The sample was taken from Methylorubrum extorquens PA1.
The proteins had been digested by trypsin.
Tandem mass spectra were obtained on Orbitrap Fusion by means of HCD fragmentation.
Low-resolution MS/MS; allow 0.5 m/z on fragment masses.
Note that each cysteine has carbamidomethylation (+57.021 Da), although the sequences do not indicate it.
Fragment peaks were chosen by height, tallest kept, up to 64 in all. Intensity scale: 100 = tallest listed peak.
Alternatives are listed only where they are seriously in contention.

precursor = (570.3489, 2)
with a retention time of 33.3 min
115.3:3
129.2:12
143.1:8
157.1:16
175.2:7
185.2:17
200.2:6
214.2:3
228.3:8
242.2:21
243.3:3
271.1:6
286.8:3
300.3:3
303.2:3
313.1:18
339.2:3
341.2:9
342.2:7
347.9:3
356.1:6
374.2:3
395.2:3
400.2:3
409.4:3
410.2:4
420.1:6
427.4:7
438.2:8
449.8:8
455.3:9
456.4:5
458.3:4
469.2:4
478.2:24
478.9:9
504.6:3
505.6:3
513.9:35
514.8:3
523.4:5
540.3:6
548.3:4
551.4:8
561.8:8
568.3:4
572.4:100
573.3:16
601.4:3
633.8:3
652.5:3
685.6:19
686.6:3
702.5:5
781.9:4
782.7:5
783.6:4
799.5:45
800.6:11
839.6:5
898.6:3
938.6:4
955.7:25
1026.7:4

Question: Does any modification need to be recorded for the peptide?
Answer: Modifications to report: none.

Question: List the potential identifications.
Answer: IAGVNIPTAKR
P(correct): 99%

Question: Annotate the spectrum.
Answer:
| m/z | ion |
|---|---|
| 157.1 | a2 or y1-H2O |
| 175.2 | y1 |
| 185.2 | b2 |
| 214.2 | a3 |
| 242.2 | b3 |
| 286.8 | y5++ |
| 303.2 | y2 |
| 313.1 | a4 |
| 341.2 | b4 |
| 374.2 | y3 |
| 427.4 | a5 |
| 438.2 | b5-NH3 |
| 449.8 | y8++ |
| 455.3 | b5 |
| 458.3 | y4-NH3 |
| 478.2 | y9++ |
| 513.9 | y10++ |
| 551.4 | b6-NH3 |
| 568.3 | b6 |
| 572.4 | y5 |
| 573.3 | y5 M+1 |
| 685.6 | y6 |
| 686.6 | y6 M+1 |
| 799.5 | y7 |
| 800.6 | y7 M+1 |
| 898.6 | y8 |
| 938.6 | y9-NH3 |
| 955.7 | y9 |
| 1026.7 | y10 |

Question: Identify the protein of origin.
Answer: Small ribosomal subunit protein uS13 (rpsM, A9W4R8), residues 4 to 14.

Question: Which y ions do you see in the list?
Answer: y1, y2, y3, y5, y6, y7, y8, y9 and y10.

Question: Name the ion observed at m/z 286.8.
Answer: m/z 286.8 represents y5++, namely the last 5 residues (PTAKR), charge 2+.